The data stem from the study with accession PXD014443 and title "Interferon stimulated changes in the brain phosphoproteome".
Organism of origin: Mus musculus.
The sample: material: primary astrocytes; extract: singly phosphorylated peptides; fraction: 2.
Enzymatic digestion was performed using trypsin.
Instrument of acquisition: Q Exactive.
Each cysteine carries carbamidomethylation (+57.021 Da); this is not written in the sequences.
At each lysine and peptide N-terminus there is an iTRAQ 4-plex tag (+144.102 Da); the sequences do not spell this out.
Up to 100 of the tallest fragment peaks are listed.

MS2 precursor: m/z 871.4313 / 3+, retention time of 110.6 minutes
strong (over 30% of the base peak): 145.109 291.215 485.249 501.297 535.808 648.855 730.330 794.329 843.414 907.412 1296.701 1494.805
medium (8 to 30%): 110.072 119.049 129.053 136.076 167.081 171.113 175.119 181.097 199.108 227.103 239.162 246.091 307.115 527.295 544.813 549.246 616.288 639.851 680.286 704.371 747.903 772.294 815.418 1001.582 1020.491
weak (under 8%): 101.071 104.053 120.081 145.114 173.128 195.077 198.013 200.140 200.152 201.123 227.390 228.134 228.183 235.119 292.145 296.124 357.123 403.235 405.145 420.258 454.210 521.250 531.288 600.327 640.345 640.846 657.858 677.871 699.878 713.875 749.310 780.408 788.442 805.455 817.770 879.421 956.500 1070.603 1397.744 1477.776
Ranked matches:
1. M[+15.9949]QEMNLLPTPES[+79.9663]PVTRQEK (near certain)
Modified residues: oxidation on M1 and phosphorylation on S12
Formula: C102[13C]6H183N28[15N]2O38PS2
Mass error: +3.4 ppm
Organism: Mus musculus
Residues whose order the peaks leave open: Q2-E3, P8-S12, P13-V14, T15-Q17
Marked peaks: 648.86 is y10-H3PO4(2+), 794.33 is b5, 730.33 is b5-CH4SO, 501.30 is y7(2+), 535.81 is y8-H3PO4(2+), 843.41 is b6-CH4SO, 907.41 is b6, 291.22 is y1, 1296.70 is y10-H3PO4, 145.11 is intact tag, 1494.81 is y12-H3PO4, 485.25 is b3-CH4SO, 199.11 is int. PT, 227.10 is int. PE, 549.25 is b3, 171.11 is int. PT-CO, 680.29 is b4, 747.90 is y12-H3PO4(2+), 616.29 is b4-CH4SO, 1020.49 is b7, 1001.58 is y7, 181.10 is int. PT-H2O, 246.09 is int. MN, 1397.74 is y11-H3PO4, 173.13 is int. VT-CO, 292.15 is b1, 1070.60 is y8-H3PO4, 521.25 is a3, 200.14 is int. NL-CO, 956.50 is b7-CH4SO, 403.24 is y5(2+), 531.29 is y3-NH3, 420.26 is y2, 788.44 is y5-NH3, 228.13 is int. NL, 600.33 is y9-H3PO4(2+), 879.42 is a6, 101.07 is imm Q, 104.05 is imm M, 201.12 is int. VT